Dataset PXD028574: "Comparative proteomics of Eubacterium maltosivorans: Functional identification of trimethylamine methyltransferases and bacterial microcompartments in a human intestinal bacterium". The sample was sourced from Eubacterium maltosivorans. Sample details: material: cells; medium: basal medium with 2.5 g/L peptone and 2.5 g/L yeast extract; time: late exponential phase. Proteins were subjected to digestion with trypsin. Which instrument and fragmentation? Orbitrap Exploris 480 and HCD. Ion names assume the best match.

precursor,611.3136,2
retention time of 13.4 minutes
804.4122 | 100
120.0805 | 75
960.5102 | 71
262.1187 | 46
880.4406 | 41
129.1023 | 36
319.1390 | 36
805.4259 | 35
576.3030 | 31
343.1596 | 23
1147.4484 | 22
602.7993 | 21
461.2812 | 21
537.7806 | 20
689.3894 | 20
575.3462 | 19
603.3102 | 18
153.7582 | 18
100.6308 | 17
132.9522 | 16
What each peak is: 120.08 -> immonium F, 129.10 -> y1-H2O, 262.12 -> b2, 319.14 -> b3, 461.28 -> y4, 537.78 -> y10(2+), 576.30 -> y5, 602.80 -> precursor-NH3(2+), 689.39 -> y6, 804.41 -> y7, 960.51 -> y9
Shortlist:
1) FNGVDLDSARK [99%]
Modified residues: none
Share of listed intensity explained: 70%
Backbone bonds with an ion: 7 of 10
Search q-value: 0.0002
Source protein: Serine--tRNA ligase (CPZ25_006540, A0A4P9C692)
Residues: 151-161
Order taken from the database: S8-K11